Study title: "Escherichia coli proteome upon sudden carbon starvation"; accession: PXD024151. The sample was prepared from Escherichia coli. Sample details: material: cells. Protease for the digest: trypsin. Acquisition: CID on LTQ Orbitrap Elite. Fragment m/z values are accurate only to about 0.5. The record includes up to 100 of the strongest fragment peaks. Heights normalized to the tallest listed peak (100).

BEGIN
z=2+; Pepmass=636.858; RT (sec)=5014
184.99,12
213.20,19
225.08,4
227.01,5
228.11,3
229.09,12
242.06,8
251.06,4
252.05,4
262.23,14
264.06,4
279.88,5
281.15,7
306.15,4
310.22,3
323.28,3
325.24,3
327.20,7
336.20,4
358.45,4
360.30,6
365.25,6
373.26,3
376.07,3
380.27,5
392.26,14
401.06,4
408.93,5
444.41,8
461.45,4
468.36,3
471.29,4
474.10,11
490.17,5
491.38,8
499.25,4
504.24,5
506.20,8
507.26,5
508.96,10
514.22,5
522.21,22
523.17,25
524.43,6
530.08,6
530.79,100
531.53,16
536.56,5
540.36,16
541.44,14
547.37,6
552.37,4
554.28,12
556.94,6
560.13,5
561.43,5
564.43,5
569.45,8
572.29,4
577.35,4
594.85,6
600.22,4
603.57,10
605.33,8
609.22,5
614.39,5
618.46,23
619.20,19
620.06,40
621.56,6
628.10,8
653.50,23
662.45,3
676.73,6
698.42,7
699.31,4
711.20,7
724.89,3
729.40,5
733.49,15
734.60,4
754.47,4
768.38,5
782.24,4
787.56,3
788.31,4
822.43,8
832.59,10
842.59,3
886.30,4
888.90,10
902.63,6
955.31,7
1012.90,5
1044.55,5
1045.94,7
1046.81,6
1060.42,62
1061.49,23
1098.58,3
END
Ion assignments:
* 262.23 = y2 +SR
* 491.38 = y4 +QT
* 620.06 = y5 +E
* 733.49 = y6 +I
* 832.59 = y7 +V
* 1060.42 = y9 +PM
* 530.79 = y9++
* 213.20 = b2 +LV
* 310.22 = b3 +P
* 540.36 = b5 +MV
* 653.50 = b6 +I
* 1098.58 = b10
* 628.10 = prec-H2O++
* 734.60 = y6 iso1
* 1061.49 = y9 iso1
Candidates:
#1 LVPMVIEQTSR | 99%
Formula: C55H97N15O17S | Calculated mass: 1271.6908 Da | Bonds covered: 8 of 10 | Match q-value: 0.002 | Source protein: ATP-dependent Clp protease proteolytic subunit (clpP, P0A6G9) | Position in protein: 16-26 | Taxon: Escherichia coli | Measured neutral mass: 1271.701 Da | Peptide ends: one end was not made by the enzyme